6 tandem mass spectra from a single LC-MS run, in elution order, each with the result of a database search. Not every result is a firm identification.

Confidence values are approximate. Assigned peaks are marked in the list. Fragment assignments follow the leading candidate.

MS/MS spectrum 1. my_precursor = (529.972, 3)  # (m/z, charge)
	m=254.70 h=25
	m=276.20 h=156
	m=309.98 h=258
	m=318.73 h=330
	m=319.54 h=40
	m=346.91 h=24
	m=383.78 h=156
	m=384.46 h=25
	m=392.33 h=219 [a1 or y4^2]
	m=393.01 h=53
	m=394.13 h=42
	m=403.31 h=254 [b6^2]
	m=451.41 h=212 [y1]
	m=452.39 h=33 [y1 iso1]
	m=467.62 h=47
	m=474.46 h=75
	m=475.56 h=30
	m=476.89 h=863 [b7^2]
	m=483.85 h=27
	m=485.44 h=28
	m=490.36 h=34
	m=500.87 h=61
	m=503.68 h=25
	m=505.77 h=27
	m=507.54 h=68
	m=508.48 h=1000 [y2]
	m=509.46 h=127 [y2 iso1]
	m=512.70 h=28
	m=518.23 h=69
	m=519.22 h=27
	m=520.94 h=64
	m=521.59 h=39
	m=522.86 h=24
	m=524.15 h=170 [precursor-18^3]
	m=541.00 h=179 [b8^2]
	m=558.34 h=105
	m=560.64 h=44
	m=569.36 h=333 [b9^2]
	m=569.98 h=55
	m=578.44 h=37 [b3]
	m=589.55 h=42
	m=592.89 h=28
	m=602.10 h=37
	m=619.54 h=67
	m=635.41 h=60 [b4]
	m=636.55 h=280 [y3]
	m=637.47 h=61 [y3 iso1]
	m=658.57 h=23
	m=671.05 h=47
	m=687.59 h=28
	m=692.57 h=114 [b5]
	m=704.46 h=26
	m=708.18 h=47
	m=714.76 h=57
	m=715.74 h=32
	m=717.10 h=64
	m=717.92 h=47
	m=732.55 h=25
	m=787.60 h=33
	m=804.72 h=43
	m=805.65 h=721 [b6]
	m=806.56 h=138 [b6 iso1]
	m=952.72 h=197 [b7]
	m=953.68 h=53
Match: (tmtpro)-N(deam)GTGGLFQGK(tmtpro)
ID confidence: 0.98
Not ruled out: none

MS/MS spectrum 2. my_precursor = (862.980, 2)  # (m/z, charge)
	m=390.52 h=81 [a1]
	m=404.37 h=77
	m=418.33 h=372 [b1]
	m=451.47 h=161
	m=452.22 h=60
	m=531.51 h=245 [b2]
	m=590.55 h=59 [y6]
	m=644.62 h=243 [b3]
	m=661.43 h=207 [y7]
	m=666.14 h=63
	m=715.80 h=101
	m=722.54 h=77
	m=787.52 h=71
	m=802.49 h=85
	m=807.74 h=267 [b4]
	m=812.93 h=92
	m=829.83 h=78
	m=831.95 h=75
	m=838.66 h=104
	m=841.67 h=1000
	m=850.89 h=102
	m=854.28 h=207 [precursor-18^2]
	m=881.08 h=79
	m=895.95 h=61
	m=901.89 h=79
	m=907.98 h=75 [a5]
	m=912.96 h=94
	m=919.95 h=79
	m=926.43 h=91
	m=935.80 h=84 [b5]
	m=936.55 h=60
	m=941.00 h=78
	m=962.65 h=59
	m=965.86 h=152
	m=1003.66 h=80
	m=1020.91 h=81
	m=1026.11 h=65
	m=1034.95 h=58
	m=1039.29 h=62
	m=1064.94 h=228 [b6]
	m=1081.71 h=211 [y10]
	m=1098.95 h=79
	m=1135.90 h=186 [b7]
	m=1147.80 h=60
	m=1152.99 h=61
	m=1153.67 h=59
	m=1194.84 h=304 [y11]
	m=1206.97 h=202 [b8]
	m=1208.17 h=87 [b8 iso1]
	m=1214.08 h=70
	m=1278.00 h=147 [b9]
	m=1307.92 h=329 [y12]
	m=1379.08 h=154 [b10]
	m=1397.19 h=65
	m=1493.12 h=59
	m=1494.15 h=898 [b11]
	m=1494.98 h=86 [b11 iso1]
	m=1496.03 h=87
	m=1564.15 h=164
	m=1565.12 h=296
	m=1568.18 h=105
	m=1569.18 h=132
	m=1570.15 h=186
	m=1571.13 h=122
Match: (tmtpro)-LILYQEAAATN(deam)GR
ID confidence: 0.95
Not ruled out: none

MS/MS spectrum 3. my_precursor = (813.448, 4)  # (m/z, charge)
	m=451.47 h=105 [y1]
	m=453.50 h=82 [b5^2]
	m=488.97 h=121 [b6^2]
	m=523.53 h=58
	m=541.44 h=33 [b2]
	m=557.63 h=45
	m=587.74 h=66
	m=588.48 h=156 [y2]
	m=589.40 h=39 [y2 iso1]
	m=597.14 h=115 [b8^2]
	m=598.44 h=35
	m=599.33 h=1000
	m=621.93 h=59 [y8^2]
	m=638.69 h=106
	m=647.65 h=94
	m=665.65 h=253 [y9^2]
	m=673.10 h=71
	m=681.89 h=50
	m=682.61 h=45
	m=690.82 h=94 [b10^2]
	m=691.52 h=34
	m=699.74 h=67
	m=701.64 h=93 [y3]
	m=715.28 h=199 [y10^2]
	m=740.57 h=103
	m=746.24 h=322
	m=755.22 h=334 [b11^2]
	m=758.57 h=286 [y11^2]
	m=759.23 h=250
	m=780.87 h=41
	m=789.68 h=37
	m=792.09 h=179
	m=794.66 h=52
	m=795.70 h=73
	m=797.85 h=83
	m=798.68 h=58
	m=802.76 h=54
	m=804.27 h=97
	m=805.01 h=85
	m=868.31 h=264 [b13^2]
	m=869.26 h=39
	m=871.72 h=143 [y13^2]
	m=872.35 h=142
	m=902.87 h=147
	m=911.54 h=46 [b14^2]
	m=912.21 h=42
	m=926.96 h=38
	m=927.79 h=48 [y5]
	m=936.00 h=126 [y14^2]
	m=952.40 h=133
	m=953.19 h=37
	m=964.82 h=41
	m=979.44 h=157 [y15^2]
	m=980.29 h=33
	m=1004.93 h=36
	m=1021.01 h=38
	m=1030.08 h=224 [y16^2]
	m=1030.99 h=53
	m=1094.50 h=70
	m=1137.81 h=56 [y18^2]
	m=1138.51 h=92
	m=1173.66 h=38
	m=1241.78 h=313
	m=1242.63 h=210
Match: (tmtpro)-VHSYNASETSQLLSVSEGELILHK(tmtpro) selected as M+1
ID confidence: 0.95
Not ruled out: none

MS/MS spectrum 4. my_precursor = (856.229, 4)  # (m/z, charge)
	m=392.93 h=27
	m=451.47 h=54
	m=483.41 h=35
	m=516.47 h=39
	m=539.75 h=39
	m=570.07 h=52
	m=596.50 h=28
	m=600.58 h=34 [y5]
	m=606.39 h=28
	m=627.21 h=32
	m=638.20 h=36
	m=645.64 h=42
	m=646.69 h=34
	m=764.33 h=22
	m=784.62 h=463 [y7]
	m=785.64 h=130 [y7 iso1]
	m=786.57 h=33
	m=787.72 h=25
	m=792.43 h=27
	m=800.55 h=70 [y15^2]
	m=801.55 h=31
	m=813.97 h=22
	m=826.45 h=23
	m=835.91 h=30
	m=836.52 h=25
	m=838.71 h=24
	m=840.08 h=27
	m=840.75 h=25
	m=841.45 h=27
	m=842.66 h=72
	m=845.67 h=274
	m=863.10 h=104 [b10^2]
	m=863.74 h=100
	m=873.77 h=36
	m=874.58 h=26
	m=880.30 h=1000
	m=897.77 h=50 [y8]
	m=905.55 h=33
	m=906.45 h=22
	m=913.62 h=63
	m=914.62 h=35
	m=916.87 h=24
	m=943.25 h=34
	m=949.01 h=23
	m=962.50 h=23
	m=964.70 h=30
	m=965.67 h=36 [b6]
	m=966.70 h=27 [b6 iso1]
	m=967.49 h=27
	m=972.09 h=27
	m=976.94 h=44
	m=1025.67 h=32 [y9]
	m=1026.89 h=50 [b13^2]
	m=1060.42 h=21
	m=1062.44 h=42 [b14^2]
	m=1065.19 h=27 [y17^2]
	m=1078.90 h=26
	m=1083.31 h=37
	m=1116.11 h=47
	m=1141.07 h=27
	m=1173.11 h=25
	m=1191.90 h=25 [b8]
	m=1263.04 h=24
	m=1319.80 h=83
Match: (tmtpro)-EVFGDLLLTK(tmtpro)PTEASADQLPSPSQLR selected as M+1
ID confidence: 0.98
Not ruled out: none

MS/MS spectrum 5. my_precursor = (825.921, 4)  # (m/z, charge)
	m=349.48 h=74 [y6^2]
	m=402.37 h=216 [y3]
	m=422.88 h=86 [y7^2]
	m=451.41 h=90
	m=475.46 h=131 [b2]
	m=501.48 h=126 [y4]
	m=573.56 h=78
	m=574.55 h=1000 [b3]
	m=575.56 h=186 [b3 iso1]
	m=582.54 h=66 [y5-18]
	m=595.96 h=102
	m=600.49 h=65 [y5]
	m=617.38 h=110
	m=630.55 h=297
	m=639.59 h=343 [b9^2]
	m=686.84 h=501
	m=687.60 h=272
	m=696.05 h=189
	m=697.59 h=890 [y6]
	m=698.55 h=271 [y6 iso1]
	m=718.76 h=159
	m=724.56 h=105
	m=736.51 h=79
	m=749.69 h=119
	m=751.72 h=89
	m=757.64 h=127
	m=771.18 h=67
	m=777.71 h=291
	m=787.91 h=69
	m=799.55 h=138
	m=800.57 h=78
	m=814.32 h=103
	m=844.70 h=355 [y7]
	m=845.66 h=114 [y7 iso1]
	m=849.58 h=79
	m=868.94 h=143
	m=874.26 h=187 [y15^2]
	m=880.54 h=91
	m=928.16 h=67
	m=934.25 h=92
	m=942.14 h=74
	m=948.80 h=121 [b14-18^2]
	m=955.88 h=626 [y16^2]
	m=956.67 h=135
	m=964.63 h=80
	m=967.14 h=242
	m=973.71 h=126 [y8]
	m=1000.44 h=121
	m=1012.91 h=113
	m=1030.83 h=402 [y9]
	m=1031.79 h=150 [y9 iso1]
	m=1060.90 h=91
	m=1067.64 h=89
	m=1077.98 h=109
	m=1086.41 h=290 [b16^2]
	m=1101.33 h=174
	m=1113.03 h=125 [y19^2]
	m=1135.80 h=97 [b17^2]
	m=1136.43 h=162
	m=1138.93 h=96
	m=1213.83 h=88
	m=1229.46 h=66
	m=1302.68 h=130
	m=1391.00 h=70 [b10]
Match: (tmtpro)-GLVPM(ox)EENSIYSSWQEVGEFPVVVQR selected as M+1
ID confidence: 0.75
Not ruled out: (tmtpro)-GLVP(ox)MEENSIYSSWQEVGEFPVVVQR selected as M+1 - 0.05

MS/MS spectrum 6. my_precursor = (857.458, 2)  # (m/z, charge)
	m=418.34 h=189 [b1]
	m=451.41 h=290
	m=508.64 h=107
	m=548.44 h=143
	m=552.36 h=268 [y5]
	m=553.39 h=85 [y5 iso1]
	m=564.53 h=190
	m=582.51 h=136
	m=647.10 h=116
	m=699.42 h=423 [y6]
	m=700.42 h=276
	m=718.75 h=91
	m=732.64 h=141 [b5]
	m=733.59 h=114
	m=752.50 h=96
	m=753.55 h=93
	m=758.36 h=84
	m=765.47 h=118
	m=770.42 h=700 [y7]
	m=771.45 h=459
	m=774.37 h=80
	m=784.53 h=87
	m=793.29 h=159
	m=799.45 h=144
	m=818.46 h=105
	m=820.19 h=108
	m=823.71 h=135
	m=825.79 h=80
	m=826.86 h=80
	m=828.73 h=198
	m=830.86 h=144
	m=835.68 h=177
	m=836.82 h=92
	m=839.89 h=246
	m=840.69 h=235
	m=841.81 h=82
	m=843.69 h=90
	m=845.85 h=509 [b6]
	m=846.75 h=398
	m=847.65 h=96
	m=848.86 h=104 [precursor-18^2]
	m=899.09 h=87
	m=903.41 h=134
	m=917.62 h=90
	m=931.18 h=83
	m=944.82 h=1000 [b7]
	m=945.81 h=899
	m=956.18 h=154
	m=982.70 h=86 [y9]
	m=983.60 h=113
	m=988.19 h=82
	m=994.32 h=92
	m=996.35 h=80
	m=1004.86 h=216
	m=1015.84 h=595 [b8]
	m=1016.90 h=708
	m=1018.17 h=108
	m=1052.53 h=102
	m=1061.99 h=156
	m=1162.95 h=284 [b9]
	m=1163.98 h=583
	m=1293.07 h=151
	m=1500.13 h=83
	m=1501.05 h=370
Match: (tmtpro)-LGGSLIVAFEGC(triox)PV
ID confidence: 0.85
Not ruled out: none

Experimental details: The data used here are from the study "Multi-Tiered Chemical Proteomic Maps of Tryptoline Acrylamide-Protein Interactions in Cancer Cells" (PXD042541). Sample: Homo sapiens. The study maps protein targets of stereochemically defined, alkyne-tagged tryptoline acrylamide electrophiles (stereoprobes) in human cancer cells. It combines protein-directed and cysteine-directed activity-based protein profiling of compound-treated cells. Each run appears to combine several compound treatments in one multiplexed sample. Recorded for this sample: strain: Ramos; material: cells. The peptides come from proteins digested with trypsin. Fragmentation technique: CID. Fragment masses are of low resolution, good to about 0.5 m/z.